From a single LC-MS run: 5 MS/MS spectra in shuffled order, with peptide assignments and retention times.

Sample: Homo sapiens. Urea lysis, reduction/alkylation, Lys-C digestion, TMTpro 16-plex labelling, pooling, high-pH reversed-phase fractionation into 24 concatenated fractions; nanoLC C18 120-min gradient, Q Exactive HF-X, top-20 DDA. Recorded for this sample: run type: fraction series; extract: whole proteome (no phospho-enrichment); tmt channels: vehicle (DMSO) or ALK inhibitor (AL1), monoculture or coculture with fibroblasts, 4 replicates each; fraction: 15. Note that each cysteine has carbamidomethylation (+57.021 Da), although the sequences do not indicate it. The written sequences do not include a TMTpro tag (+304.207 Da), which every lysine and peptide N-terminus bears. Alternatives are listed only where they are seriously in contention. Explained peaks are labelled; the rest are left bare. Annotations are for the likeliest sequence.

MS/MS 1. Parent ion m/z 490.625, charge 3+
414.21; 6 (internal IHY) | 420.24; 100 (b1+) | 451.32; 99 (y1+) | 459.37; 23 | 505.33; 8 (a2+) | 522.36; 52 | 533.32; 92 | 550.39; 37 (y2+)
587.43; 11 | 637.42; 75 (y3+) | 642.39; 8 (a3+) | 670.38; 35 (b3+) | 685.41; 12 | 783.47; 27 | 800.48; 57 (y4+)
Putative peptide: DIHYSVK
Assignment confidence: 99%
Elution time: 39.5 minutes

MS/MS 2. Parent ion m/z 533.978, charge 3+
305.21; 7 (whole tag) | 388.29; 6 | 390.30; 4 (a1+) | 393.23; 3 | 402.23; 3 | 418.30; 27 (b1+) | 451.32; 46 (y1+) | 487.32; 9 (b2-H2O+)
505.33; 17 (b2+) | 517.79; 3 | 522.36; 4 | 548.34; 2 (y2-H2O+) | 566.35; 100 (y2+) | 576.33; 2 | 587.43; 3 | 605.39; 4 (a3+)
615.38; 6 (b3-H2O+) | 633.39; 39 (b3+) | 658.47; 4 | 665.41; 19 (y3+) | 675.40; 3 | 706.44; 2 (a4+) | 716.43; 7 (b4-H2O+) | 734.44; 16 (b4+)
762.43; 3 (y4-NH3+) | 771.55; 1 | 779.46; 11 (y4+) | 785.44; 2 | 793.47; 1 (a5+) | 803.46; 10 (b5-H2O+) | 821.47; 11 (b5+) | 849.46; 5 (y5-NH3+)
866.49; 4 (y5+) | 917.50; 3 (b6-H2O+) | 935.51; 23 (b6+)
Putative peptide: LSQTSNVDK
Assignment confidence: 99%
Elution time: 39.2 minutes

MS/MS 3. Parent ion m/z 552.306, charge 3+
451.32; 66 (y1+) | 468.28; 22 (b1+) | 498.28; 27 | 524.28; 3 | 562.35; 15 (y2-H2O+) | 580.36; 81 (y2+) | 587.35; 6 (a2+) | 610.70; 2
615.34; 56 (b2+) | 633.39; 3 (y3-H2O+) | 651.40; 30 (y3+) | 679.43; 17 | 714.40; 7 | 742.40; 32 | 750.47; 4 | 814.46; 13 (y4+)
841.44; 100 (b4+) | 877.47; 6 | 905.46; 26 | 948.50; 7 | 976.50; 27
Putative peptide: YFPEYAEK
Assignment confidence: 99%
Elution time: 55.3 minutes

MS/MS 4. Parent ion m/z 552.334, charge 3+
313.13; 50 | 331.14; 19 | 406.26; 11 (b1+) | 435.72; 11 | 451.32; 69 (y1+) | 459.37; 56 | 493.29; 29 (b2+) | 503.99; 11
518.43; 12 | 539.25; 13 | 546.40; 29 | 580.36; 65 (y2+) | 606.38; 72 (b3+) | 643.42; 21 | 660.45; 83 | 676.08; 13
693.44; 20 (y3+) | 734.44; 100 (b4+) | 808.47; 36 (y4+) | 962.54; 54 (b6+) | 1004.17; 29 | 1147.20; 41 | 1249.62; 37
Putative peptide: TSIQIDLEK
Assignment confidence: 99%
Elution time: 57.1 minutes

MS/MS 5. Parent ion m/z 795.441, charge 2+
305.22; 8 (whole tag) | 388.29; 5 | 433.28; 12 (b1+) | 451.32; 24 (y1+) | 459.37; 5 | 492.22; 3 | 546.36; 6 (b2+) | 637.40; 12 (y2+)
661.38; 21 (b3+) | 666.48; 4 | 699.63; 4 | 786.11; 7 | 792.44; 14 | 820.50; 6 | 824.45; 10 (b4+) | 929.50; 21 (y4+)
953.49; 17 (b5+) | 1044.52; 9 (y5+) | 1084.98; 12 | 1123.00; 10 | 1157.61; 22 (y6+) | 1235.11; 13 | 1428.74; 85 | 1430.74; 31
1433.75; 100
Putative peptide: QLDYEWK
Assignment confidence: 99%
Elution time: 56.2 minutes